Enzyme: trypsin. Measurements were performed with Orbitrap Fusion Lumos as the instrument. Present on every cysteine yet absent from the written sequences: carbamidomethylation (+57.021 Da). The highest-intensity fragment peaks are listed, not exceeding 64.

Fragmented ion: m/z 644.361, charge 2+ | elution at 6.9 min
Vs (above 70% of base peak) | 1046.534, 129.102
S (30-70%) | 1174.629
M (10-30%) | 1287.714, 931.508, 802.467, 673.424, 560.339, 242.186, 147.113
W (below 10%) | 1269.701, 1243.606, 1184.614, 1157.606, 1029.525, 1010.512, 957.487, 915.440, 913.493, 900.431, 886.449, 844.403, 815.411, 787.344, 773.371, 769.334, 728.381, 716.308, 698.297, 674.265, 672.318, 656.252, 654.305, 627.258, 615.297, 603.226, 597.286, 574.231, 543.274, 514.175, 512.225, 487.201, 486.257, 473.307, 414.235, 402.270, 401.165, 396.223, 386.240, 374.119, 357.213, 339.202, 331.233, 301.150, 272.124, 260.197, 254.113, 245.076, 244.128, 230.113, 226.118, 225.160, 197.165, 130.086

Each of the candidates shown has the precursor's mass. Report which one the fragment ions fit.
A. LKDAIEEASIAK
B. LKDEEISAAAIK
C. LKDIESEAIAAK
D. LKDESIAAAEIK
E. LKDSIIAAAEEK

The answer is B, LKDEEISAAAIK. Series b and y, matched ions: 8 for A, 19 for B, 10 for C, 9 for D and 6 for E.

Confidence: high, 99%
Matched peaks: 129.102: y1-H2O, 130.086: y1-NH3, 147.113: y1, 225.160: b2-NH3, 230.113: internal-SAA, 242.186: b2, 244.128: internal-KD, 245.076: internal-DE, 260.197: y2, 301.150: internal-SAAA, 331.233: y3, 339.202: b3-H2O, 357.213: b3, 374.119: internal-DEE, 402.270: y4, 473.307: y5, 486.257: b4, 487.201: internal-DEEI, 560.339: y6, 597.286: b5-H2O, 615.297: b5, 673.424: y7, 728.381: b6, 802.467: y8, 815.411: b7, 886.449: b8, 913.493: y9-H2O, 931.508: y9, 957.487: b9, 1010.512: b10-H2O, 1046.534: y10, 1157.606: y11-NH3, 1174.629: y11, 1287.714: prec